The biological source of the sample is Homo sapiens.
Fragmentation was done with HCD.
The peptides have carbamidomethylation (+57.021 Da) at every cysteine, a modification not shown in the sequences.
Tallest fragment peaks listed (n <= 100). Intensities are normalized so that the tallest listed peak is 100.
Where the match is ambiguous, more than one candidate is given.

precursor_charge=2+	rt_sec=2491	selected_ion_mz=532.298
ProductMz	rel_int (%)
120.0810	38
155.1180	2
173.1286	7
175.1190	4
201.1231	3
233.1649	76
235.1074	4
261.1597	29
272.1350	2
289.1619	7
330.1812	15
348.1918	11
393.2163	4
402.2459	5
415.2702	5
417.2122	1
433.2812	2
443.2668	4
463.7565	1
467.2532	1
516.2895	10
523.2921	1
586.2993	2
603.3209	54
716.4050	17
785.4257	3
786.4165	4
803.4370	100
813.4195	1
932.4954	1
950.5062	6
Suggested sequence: LFSISNINR
Assignment confidence: very strong, 99%
Modifications: none; Chemical formula: C47H78N14O14; Measured neutral mass: 1062.581 Da
Peak assignments: 120.08 = Imm-F, 173.13 = internal-SI-CO, 175.12 = y1+, 201.12 = internal-SI, 233.16 = a2+, 235.11 = internal-FS, 261.16 = b2+, 272.14 = y2-NH3+, 289.16 = y2+, 330.18 = b3-H2O+, 348.19 = b3+, 393.22 = y7-H2O++, 402.25 = y3+, 443.27 = b4-H2O+, 516.29 = y4+, 523.29 = precursor-H2O++, 586.30 = y5-NH3+, 603.32 = y5+, 716.41 = y6+, 785.43 = y7-H2O+, 786.42 = y7-NH3+, 803.44 = y7+, 932.50 = y8-H2O+, 950.51 = y8+